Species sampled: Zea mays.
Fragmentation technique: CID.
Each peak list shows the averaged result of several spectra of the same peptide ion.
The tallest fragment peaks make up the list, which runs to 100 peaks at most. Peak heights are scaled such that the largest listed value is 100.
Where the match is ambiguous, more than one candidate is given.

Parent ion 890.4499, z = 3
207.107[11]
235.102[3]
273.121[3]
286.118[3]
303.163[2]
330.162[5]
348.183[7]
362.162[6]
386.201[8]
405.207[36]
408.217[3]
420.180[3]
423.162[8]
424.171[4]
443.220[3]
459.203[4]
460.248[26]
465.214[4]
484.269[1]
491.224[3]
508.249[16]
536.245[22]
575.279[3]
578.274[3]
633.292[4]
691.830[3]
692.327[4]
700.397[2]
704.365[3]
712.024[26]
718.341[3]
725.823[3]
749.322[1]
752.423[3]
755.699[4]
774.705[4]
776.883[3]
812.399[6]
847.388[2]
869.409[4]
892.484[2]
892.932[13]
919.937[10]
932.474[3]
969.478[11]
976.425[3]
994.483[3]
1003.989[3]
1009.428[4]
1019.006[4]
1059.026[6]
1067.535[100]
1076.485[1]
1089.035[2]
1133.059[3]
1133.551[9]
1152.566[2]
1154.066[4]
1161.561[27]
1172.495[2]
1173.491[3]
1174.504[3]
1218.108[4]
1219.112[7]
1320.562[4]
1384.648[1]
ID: AYIGMPVVTNAAVHAVVEEQGRDDK 99%
Mods: none
Theoretical neutral mass: 2668.3279 Da
Matched intensity: 66%
Bond coverage: 14 of 24
Order taken from the database: A1-Y2, A12-V13, H14-V17, Q20-K25
Fragment annotation:
718.341: y6
847.388: y7
976.425: y8
691.830: y12++
776.883: y14++
812.399: y15++
869.409: y16++
919.937: y17++
969.478: y18++
1019.006: y19++
1067.535: y20++
1133.059: y21++
1161.561: y22++
774.705: y22+++
1218.108: y23++
235.102: b2
348.183: b3
405.207: b4
536.245: b5
633.292: b6
932.474: b9
1059.026: y20-NH3++
1152.566: y22-H2O++
704.365: b14-NH3++
207.107: a2
508.249: a5
286.118: internal-GMP
386.201: internal-VTNA
465.214: internal-YIGM
692.327: y12++ isotope
1133.551: y21++ isotope